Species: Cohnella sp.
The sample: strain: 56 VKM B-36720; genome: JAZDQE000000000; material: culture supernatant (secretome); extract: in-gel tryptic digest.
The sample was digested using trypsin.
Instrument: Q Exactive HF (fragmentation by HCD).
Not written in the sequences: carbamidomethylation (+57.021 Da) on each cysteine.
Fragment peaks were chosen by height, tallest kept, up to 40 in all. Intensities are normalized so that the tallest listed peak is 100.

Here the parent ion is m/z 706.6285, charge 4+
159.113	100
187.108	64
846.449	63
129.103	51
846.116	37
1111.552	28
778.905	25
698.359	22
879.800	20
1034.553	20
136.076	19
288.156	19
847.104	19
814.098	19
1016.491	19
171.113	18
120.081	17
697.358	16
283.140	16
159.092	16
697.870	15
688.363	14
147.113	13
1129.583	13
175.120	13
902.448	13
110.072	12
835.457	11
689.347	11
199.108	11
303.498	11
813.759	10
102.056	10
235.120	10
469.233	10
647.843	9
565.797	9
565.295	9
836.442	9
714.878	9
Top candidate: SVTPPHHPTSILGAWIINHQYEAVR, probability 90%
Modifications: none; Bond coverage: 11 of 24; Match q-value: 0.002; Neutral mass: 2822.485 Da; Termini: one end was not made by the enzyme
Fragment matches:
y1	175.12
y7	902.45
y8	1016.49
y9	1129.58
y9²⁺	565.30
y11²⁺	714.88
y13²⁺	778.91
y14²⁺	835.46
y18²⁺	1034.55
y21³⁺	813.76
y22³⁺	846.12
y23³⁺	879.80
b2	187.11
b3	288.16
y9-H2O	1111.55
a2	159.11
internal LG	171.11
internal TP	199.11
internal PH	235.12
internal PPHH	469.23
immonium E	102.06
immonium H	110.07
immonium Y	136.08
immonium W	159.09
y9²⁺+i	565.80
y21³⁺+i	814.10
y22³⁺+i	846.45